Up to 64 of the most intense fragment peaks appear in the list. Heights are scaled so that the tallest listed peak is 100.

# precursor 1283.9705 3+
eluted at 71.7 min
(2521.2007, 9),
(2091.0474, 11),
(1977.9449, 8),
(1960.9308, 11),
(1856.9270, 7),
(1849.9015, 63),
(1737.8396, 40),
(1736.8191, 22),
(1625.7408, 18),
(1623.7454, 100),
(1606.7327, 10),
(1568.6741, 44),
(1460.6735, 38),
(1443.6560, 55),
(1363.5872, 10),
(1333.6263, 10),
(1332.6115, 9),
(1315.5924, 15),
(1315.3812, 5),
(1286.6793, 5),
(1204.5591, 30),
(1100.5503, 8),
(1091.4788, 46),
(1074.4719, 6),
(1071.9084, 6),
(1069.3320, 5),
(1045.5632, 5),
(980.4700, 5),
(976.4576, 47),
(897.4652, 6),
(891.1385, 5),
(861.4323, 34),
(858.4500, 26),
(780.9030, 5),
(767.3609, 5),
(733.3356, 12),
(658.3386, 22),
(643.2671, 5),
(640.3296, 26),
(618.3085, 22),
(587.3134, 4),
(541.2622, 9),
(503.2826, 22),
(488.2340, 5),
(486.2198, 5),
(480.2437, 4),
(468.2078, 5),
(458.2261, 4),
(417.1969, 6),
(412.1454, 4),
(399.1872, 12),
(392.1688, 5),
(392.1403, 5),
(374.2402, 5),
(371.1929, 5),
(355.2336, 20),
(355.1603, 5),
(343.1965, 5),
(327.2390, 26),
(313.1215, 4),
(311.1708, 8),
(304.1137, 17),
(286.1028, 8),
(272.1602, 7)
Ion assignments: 1623.75 y13; 1849.90 y15; 1443.66 y12-NH3; 976.46 y8; 1091.48 y9; 1460.67 y12; 861.43 y7; 1204.56 y10; 327.24 a4; 640.33 b7-H2O; 858.45 b9; 1736.82 y14; 618.31 y5; 658.34 b7; 503.28 y4; 355.23 b4; 304.11 internal SDT; 1315.59 y11-NH3; 733.34 y6; 1960.93 y16-NH3; 2091.05 y17; 1333.63 y11 isotope; 1606.73 y13-NH3; 1332.61 y11; 1977.94 y16; 286.10 internal SDT-H2O; 272.16 internal AIS; 1074.47 y9-NH3; 417.20 internal ISDT; 374.24 y3; 486.22 internal DEQL; 980.47 y16-H2O 2+; 371.19 internal EQL; 343.20 internal AAIS
Potential peptides:
* VAAISDTLSSTAGGVGDEQLQLLYQQLDDKDDEINK (near certain, 99%)
Modifications: none
Monoisotopic mass: 3848.8804 Da
Mass error: +2.4 ppm
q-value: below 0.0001
Protein match: Kinesin heavy chain (A0A3Q0KBF8)
Residues whose order the peaks leave open: V1-I4, S5-T7, L8-S9, S10-Q19, I34-K36

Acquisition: This sample is of Schistosoma mansoni origin. Proteolytic enzyme: trypsin.